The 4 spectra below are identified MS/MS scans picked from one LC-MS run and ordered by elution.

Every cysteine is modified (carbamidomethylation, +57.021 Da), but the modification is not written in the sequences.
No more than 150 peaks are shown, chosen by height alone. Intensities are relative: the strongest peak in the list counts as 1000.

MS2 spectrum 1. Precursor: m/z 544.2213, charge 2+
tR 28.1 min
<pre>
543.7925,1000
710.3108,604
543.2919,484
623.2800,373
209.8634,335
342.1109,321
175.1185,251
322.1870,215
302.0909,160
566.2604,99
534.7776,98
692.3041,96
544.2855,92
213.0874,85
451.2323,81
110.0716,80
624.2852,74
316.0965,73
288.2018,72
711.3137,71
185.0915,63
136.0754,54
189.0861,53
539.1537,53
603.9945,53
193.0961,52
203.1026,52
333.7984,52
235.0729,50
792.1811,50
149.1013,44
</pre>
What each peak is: y1 175.1185 | y2 322.1870 | y3 451.2323 | y4 566.2604 | y5 623.2800 | y6 710.3108 | y6-H2O 692.3041 | b2-H2O 213.0874 | a2 203.1026 | internal M[Oxidation]S 235.0729 | y5 iso1 624.2852 | y6 iso1 711.3137
Ranked matches:
1. ETM[Oxidation]SGDEFR (near certain)
Formula: C43H66N12O19S
Measured neutral mass: 1086.428 Da

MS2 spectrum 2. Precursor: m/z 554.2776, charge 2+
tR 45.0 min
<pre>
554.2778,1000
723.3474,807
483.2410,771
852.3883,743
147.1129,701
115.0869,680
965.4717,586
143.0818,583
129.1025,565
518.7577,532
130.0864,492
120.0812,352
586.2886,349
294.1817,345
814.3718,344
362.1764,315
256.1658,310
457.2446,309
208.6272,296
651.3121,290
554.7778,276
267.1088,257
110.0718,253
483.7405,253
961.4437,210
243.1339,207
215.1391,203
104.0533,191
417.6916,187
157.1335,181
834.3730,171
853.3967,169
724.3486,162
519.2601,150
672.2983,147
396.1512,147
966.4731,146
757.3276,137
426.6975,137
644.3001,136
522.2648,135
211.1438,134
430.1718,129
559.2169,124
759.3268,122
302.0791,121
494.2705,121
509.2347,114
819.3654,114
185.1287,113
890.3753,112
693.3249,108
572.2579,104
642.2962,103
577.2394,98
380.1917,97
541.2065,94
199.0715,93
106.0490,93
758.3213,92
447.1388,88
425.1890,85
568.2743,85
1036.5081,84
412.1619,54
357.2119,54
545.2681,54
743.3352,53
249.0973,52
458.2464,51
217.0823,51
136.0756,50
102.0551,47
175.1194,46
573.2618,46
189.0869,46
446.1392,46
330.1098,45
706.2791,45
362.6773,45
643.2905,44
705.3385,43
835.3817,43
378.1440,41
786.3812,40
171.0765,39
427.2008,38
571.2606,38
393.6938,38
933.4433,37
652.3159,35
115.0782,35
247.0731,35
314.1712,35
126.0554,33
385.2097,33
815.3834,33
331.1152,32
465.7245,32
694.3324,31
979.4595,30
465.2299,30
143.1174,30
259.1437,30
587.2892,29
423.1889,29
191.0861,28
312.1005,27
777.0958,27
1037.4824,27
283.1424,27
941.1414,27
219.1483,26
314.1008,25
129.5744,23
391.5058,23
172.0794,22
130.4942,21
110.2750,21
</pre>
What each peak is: y1 147.1129 | y2 294.1817 | y3 457.2446 | y4 586.2886 | y5 723.3474 | y5++ 362.1764 | y6 852.3883 | y6++ 426.6975 | y7 965.4717 | y7++ 483.2410 | y8 1036.5081 | y8++ 518.7577 | b2 143.0818 | b3 256.1658 | b4 385.2097 | b5 522.2648 | b6 651.3121 | b7 814.3718 | b8 961.4437 | y1-H2O 129.1025 | y1-NH3 130.0864 | y4-H2O 568.2743 | y5-H2O 705.3385 | y6-H2O 834.3730 | y6-H2O++ 417.6916 | a2 115.0869 | a4 357.2119 | a5 494.2705 | a7 786.3812 | a8 933.4433 | precursor-H2O++ 545.2681 | precursor++ 554.2778 | internal AL-CO 157.1335 | internal AL 185.1287 | internal LE-CO 215.1391 | internal LE 243.1339 | internal EH-H2O 249.0973 | internal EH 267.1088 | internal ALE 314.1712 | internal EHE-H2O 378.1440 | internal LEH 380.1917 | internal EHE 396.1512 | internal HEY-H2O 412.1619 | internal HEY 430.1718 | internal LEHE 509.2347 | internal EHEY 559.2169 | internal HEYF 577.2394 | Imm-E 102.0551 | Imm-H 110.0718 | Imm-F 120.0812 | Imm-Y 136.0756 | y5++ iso1 362.6773 | y6++ iso1 427.2008 | y3 iso1 458.2464 | y7++ iso1 483.7405 | y8++ iso1 519.2601 | precursor++ iso1 554.7778 | y4 iso1 587.2892 | b6 iso1 652.3159 | y5 iso1 724.3486 | y6-H2O iso1 835.3817 | y6 iso1 853.3967 | y7 iso1 966.4731
Ranked matches:
1. AALEHEYFK (near certain)
Formula: C52H74N12O15
Measured neutral mass: 1106.541 Da

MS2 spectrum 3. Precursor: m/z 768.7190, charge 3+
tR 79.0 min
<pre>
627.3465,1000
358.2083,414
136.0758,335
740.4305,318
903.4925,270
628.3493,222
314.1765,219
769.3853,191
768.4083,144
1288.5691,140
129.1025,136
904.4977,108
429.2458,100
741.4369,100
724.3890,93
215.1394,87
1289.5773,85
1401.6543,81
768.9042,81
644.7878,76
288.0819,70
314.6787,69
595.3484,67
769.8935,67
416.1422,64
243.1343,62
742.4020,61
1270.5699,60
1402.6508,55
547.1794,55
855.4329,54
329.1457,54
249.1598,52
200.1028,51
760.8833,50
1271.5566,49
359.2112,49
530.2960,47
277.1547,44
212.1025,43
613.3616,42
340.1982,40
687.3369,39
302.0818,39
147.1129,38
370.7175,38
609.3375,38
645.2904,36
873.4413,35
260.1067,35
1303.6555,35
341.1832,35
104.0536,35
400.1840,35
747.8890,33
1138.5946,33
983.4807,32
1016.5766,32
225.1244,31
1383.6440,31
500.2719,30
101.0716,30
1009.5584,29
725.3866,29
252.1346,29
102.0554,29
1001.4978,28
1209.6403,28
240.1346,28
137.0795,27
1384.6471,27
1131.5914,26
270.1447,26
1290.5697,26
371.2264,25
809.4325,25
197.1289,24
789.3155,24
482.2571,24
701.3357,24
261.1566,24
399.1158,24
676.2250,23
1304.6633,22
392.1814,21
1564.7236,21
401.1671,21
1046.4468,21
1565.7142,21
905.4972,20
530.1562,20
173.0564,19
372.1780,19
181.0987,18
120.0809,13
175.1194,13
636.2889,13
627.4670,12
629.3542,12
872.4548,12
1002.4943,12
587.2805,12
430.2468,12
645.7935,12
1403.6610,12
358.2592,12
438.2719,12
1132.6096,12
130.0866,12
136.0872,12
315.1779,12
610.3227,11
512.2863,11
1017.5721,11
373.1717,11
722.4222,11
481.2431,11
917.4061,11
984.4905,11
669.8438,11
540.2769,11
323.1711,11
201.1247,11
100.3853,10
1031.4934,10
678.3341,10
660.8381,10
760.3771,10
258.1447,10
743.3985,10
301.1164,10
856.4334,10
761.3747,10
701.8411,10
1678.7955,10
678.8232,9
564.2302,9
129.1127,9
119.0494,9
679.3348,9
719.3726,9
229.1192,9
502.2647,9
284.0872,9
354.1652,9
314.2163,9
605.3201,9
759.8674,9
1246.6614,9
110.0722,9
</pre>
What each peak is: y1 147.1129 | y2 261.1566 | y3 358.2083 | y4 429.2458 | y5 530.2960 | y6 627.3465 | y6++ 314.1765 | y7 740.4305 | y7++ 370.7175 | y8 903.4925 | y9 1016.5766 | y10 1131.5914 | y12 1303.6555 | b2 243.1343 | b3 372.1780 | b4 500.2719 | b5 613.3616 | b6 742.4020 | b7 873.4413 | b8 1001.4978 | b10++ 587.2805 | b11 1288.5691 | b11++ 644.7878 | b12 1401.6543 | b12++ 701.3357 | b13 1564.7236 | y1-H2O 129.1025 | y1-NH3 130.0866 | y3-H2O 340.1982 | y3-NH3 341.1832 | y5-H2O 512.2863 | y6-H2O 609.3375 | y6-NH3 610.3227 | y7-H2O 722.4222 | b2-H2O 225.1244 | b3-H2O 354.1652 | b4-H2O 482.2571 | b5-H2O 595.3484 | b6-H2O 724.3890 | b7-H2O 855.4329 | b8-H2O 983.4807 | b11-H2O 1270.5699 | b11-NH3 1271.5566 | b12-H2O 1383.6440 | a1 102.0554 | a2 215.1394 | internal GD 173.0564 | internal DL-CO 201.1247 | internal PN 212.1025 | internal DL 229.1192 | internal EK-H2O 240.1346 | internal LY-CO 249.1598 | internal PTA-H2O 252.1346 | internal EK 258.1447 | internal MQ 260.1067 | internal PTA 270.1447 | internal LY 277.1547 | internal GDD 288.0819 | internal QGD 301.1164 | internal LEK 371.2264 | internal DLY 392.1814 | internal GDDL 401.1671 | internal QGDD 416.1422 | internal PTAPN 481.2431 | Imm-Q 101.0716 | Imm-M 104.0536 | Imm-Y 136.0758 | Imm-Y iso1 137.0795 | y6++ iso1 314.6787 | y6++ iso2 315.1779 | y3 iso1 359.2112 | y4 iso1 430.2468 | y6 iso1 628.3493 | y6 iso2 629.3542 | b11++ iso1 645.2904 | b11++ iso2 645.7935 | b12++ iso1 701.8411 | b6-H2O iso1 725.3866 | y7 iso1 741.4369 | b6 iso1 743.3985 | b7-H2O iso1 856.4334 | y8 iso1 904.4977 | y8 iso2 905.4972 | b8-H2O iso1 984.4905 | b8 iso1 1002.4943 | y9 iso1 1017.5721 | b11 iso1 1289.5773 | b11 iso2 1290.5697 | y12 iso1 1304.6633 | b12-H2O iso1 1384.6471 | b12 iso1 1402.6508 | b12 iso2 1403.6610 | b13 iso1 1565.7142
Ranked matches:
1. ELEKIEMQGDDLYLPTAPNK (near certain)
Formula: C101H162N24O35S
Measured neutral mass: 2303.135 Da

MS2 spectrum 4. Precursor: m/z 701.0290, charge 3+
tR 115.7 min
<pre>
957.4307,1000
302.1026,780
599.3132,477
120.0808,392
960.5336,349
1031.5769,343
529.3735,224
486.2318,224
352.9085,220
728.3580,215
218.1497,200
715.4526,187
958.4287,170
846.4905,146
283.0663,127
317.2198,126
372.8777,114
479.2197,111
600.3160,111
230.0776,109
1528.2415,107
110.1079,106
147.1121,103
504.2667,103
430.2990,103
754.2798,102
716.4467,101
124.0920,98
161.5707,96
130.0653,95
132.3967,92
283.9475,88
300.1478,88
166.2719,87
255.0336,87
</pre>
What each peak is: y1 147.1121 | y2 218.1497 | y3 317.2198 | y4 430.2990 | y5 529.3735 | y6 715.4526 | y7 846.4905 | y8 960.5336 | y9 1031.5769 | b4 486.2318 | b5 599.3132 | b6 728.3580 | b8 957.4307 | b8++ 479.2197 | internal ND 230.0776 | b5 iso1 600.3160 | b8 iso1 958.4287
Ranked matches:
1. REEALENDLANMWVLVAK (near certain)
Formula: C92H149N25O29S
Measured neutral mass: 2100.065 Da

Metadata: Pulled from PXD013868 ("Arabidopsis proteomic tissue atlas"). Sample species: Arabidopsis thaliana. Experimental condition: strain: Columbia-0; genotype: wild type. The protease used was trypsin. Instrument and fragmentation method: Q Exactive HF, HCD.